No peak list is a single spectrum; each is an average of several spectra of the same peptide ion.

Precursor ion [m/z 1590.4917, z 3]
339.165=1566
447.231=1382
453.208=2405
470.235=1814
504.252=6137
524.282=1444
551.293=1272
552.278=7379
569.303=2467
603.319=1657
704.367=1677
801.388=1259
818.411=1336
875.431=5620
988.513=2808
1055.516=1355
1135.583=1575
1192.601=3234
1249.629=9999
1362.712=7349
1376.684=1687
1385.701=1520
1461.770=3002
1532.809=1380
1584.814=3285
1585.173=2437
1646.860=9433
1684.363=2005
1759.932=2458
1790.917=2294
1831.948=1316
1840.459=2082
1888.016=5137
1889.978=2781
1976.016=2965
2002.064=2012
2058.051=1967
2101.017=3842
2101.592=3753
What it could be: {"QVQNVSYGTIVNVRPVQIQGGDDSN[Deamidated]VIGAIGGAVLGGFLGNTVGGGTGR": 0.65, "QVQNVSYGTIVN[Deamidated]VRPVQIQGGDDSNVIGAIGGAVLGGFLGNTVGGGTGR": 0.25}
These differ only in where the modification sits.
From protein: Outer membrane lipoprotein SlyB (slyB, P0A905); Species: Escherichia coli
Annotation, assuming the first:
| m/z | ion |
|---|---|
| 339.165 | b3-NH3 |
| 447.231 | y5 |
| 453.208 | b4-NH3 |
| 470.235 | b4 |
| 504.252 | y6 |
| 551.293 | b5-H2O |
| 552.278 | b5-NH3 |
| 569.303 | b5 |
| 603.319 | y7 |
| 704.367 | y8 |
| 801.388 | b7-H2O |
| 818.411 | y9 |
| 875.431 | y10 |
| 988.513 | y11 |
| 1135.583 | y12 |
| 1192.601 | y13 |
| 1249.629 | y14 |
| 1362.712 | y15 |
| 1376.684 | b26-NH3²⁺ |
| 1385.701 | b13-NH3 |
| 1461.770 | y16 |
| 1532.809 | y17 |
| 1584.814 | prec-NH3³⁺ |
| 1585.173 | prec-NH3³⁺ 13C |
| 1646.860 | y19 |
| 1684.363 | y36²⁺ |
| 1759.932 | y20 |
| 1790.917 | y38²⁺ |
| 1831.948 | y39-NH3²⁺ |
| 1840.459 | y39²⁺ |
| 1888.016 | y22 |
| 1976.016 | y42²⁺ |

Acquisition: Source species: Escherichia coli. The data were collected using HCD fragmentation.